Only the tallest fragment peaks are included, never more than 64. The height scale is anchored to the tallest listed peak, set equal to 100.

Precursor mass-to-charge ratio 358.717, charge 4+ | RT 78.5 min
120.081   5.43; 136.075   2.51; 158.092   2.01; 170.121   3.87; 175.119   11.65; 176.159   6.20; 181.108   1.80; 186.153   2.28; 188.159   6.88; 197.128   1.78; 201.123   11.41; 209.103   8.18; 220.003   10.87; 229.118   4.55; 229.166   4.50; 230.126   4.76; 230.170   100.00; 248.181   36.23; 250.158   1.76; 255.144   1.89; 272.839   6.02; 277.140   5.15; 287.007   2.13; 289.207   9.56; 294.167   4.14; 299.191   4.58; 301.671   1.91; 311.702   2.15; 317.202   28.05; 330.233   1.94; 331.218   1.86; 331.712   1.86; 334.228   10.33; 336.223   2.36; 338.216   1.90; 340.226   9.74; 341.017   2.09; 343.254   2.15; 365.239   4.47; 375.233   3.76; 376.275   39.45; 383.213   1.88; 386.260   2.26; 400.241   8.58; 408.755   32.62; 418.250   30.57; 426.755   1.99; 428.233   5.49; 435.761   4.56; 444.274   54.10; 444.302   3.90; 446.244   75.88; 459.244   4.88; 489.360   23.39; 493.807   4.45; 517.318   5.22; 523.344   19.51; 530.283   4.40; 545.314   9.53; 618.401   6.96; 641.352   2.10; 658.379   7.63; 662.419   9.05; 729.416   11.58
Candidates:
- [TMT6plex]-SEVAHRFK[TMT6plex] [99%]
Mods: a TMT 6/10/11-plex tag on the N-terminus and a TMT 6/10/11-plex tag on K8
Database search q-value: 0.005
Protein: Albumin (ALB, P02768)
Protein positions: 29-36
Species: Homo sapiens
Labelled peaks:
376.275: y1
523.344: y2
340.226: y3++
408.755: y4++
272.839: y4+++
444.274: y5++
493.807: y6++
317.202: b1
446.244: b2
545.314: b3
662.419: y3-NH3
331.712: y3-NH3++
400.241: y4-NH3++
435.761: y5-NH3++
428.233: b2-H2O
289.207: a1
418.250: a2
517.318: a3
181.108: AH-CO internal
201.123: EV-CO internal
209.103: AH internal
229.118: EV internal
294.167: HR internal
120.081: imm F
230.170: intact tag

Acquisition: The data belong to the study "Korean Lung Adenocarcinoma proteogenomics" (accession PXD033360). Material from Homo sapiens was analysed. Digested with trypsin. Mass spectrometer: Q Exactive. Fragmentation method: HCD.